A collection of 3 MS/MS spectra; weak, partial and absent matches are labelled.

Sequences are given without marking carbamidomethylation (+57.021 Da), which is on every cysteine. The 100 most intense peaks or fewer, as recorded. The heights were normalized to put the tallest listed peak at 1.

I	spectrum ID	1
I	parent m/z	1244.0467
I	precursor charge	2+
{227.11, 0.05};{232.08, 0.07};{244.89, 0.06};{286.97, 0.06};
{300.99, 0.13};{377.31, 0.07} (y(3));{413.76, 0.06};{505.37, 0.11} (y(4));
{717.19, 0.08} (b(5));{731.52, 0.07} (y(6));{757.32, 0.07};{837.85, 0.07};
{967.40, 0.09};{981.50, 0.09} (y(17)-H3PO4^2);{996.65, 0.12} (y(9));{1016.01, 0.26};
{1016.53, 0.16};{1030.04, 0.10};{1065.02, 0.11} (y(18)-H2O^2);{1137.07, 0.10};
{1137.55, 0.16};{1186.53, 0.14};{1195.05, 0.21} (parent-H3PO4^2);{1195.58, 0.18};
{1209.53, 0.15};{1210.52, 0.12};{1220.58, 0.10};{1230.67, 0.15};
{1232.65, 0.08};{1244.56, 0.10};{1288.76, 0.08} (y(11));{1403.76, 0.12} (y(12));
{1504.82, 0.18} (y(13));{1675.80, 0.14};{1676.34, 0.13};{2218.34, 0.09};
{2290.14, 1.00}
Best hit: Y[+79.9663]PSCES[+79.9663]VTDEYAGHLIQILK[+4.0251] (45%); or YPS[+79.9663]CES[+79.9663]VTDEYAGHLIQILK[+4.0251] (40%); or none of these (15%)

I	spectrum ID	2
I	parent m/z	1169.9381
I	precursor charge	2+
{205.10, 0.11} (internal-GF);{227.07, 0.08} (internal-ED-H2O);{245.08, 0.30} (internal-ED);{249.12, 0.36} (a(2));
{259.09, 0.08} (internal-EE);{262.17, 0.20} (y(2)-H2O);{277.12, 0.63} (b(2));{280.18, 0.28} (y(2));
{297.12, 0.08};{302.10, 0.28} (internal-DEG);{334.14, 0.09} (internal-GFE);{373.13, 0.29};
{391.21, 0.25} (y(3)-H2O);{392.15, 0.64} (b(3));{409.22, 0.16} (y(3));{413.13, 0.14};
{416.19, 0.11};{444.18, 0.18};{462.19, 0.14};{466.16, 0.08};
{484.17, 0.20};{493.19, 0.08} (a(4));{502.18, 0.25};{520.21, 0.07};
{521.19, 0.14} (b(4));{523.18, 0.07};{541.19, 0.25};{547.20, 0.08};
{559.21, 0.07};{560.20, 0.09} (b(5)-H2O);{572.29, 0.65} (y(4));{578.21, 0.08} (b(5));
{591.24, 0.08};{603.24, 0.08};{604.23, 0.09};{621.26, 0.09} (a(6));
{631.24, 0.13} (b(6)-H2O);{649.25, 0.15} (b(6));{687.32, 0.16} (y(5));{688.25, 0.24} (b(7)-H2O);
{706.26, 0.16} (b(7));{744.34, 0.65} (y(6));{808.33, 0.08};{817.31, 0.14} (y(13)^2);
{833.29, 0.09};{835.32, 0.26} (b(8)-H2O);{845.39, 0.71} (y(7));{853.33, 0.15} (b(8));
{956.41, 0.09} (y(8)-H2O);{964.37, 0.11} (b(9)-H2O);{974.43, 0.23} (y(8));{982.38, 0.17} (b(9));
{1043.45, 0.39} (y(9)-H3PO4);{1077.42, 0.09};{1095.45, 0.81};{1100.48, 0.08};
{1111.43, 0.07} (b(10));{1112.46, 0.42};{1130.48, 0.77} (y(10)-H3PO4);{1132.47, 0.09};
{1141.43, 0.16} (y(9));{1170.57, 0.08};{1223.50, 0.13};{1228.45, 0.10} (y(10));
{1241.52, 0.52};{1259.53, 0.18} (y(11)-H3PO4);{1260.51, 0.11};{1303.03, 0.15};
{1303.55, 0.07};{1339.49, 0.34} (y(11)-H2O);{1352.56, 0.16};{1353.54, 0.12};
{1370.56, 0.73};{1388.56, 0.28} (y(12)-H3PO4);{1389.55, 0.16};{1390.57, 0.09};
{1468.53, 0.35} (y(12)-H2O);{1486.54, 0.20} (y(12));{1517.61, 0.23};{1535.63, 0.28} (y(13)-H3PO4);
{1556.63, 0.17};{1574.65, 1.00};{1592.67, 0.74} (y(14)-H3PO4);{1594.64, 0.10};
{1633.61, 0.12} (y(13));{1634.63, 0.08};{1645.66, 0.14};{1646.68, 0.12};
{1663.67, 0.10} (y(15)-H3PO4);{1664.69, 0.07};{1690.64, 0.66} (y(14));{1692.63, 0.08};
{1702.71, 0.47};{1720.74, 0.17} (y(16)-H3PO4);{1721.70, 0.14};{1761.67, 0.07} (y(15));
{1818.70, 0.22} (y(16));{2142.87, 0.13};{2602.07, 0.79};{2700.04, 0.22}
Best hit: FEDEGAGFEESS[+79.9663]ETGDYEEK[+4.0251] (98%)
Mods: phosphorylation on S12 and a SILAC label on K20
Error: -0.3 ppm
Bond coverage: 17 of 19
Residues whose order the peaks leave open: F1-E2, E19-K20

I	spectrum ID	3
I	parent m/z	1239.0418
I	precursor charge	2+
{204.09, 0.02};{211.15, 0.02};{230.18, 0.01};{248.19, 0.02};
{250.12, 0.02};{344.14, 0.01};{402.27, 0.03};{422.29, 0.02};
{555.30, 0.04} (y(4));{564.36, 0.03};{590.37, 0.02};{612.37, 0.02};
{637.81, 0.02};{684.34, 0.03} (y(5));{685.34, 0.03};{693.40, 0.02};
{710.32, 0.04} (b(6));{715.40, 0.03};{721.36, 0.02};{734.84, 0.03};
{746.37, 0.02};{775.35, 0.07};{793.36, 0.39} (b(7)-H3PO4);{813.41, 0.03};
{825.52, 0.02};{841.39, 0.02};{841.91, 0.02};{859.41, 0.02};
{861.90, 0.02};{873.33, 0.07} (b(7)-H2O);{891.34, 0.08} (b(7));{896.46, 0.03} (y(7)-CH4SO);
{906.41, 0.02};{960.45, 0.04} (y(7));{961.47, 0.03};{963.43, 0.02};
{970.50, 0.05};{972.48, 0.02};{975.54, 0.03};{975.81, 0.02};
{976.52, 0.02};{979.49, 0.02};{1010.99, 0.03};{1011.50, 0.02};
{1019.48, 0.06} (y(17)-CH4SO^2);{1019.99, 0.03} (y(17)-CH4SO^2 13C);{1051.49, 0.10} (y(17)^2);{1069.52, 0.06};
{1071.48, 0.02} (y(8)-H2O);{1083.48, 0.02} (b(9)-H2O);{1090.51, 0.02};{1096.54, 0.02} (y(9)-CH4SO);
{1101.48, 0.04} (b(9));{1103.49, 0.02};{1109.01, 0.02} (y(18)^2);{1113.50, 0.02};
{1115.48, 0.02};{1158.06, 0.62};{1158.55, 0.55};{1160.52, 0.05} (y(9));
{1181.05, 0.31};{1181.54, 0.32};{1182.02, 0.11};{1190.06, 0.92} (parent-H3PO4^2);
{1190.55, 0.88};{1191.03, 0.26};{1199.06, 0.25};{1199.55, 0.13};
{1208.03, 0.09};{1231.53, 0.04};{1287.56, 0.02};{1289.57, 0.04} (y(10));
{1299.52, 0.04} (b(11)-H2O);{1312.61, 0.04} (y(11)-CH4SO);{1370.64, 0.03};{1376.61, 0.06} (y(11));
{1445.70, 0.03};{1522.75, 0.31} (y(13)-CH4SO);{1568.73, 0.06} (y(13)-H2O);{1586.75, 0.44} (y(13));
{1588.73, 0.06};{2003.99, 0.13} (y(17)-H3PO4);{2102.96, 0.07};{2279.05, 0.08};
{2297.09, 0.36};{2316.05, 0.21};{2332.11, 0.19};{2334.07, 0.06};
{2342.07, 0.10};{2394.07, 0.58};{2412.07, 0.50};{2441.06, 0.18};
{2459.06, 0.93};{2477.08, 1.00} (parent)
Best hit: EMDTAR[+6.0201]T[+79.9663]PLSEAEFEEIM[+15.9949]NR[+6.0201] (98%)
Mods: a heavy SILAC label on R6, phosphorylation on T7, oxidation on M18 and a heavy SILAC label on R20
Error: +0.0 ppm
Bond coverage: 10 of 19
Residues whose order the peaks leave open: E1-M2, T4-R6, P8-L9, A12-E13, F14-E15, I17-R20

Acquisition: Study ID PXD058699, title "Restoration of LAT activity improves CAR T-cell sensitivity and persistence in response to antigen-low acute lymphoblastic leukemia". The material is from Homo sapiens. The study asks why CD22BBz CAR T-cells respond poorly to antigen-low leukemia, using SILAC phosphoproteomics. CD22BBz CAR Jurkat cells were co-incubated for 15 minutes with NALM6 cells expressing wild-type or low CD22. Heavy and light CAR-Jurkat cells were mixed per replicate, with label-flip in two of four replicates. Digestion enzyme: trypsin. Mass spectrometer: Q Exactive HF-X. Where isotope peaks gave a fragment's charge, it was converted to its singly charged m/z.